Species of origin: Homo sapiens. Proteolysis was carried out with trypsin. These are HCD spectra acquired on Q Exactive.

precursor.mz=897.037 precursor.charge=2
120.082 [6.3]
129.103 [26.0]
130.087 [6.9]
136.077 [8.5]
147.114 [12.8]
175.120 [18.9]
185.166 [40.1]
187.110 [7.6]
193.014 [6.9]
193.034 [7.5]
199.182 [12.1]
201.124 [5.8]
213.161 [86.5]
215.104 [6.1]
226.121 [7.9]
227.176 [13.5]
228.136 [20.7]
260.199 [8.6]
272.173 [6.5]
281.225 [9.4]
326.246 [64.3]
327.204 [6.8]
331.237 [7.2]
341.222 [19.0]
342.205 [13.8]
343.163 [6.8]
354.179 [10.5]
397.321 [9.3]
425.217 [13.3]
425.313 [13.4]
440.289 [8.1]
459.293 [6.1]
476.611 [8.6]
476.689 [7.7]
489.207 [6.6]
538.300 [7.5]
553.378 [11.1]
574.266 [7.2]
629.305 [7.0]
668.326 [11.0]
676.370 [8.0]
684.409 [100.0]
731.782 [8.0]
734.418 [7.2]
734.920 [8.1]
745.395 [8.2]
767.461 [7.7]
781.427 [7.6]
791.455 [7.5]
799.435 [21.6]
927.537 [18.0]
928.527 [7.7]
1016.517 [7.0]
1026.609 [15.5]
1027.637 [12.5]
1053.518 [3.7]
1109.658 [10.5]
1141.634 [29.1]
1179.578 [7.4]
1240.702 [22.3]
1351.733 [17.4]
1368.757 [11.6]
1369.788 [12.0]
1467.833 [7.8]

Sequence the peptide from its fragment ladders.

A precursor at m/z 897.037 with charge 2+ means a neutral mass of 1792.059 Da.

y ions, from the C-terminus, starting at water plus a proton (19.018):
y1 147.114: +128.096 = K
y2 260.199: +113.085 = L/I
y3 331.237: +71.038 = A
y4 459.293: +128.056 = Q
y6 684.409: +225.116 = a gap (could be P + Q, in either order)
y7 799.435: +115.026 = D
y8 927.537: +128.102 = K
y9 1026.609: +99.072 = V
y10 1141.634: +115.025 = D
y11 1240.702: +99.068 = V
y12 1368.757: +128.055 = Q
y13 1467.833: +99.076 = V
What remains between the final y ion and the whole peptide (MH+)? 325.23 = a gap that this step does not resolve

Here is the b series, read from the N-terminus and starting from a proton (1.007):
b2 213.161: +212.154 = a gap (could be L/I + V, in either order)
b3 326.246: +113.085 = L/I
b4 425.313: +99.067 = V
b5 553.378: +128.065 = Q
b7 767.461: +214.083 = a gap (could be D + V, in either order)
b(n) 1109.658: +342.197 = a gap (could be R + W, in either order)

Combined: (212.154 Da)LVQVDVKD(225.116 Da)QALK. These steps give only the mass of each gap. Each L may be isoleucine.

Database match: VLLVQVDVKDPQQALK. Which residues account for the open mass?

- VL: calculated 212.152, observed 212.154
- PQ: calculated 225.111, observed 225.116
Its calculated mass is 1792.046 Da, and the precursor gives 1792.059.

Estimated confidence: secure
Annotated peaks: {"y1-H2O": 129.103, "y1-NH3": 130.087, "y1": 147.114, "a2": 185.166, "internal VD-CO": 187.110, "internal LL-CO": 199.182, "b2": 213.161, "internal VD": 215.104, "internal PQ": 226.121, "internal LL": 227.176, "internal VQ": 228.136, "y2": 260.199, "b3": 326.246, "internal VQV": 327.204, "y3": 331.237, "internal LVQ": 341.222, "internal QVD": 343.163, "internal PQQ": 354.179, "a4": 397.321, "internal PQQA": 425.217, "b4": 425.313, "internal LVQV": 440.289, "y4": 459.293, "internal PQQAL": 538.300, "b5": 553.378, "y12-NH3²⁺": 676.370, "y6": 684.409, "y13²⁺": 734.418, "y13²⁺+i": 734.920, "b7": 767.461, "y7-H2O": 781.427, "y7": 799.435, "y8": 927.537, "y9": 1026.609, "b10": 1109.658, "y10": 1141.634, "y11": 1240.702, "y12-NH3": 1351.733, "y12": 1368.757, "y13": 1467.833}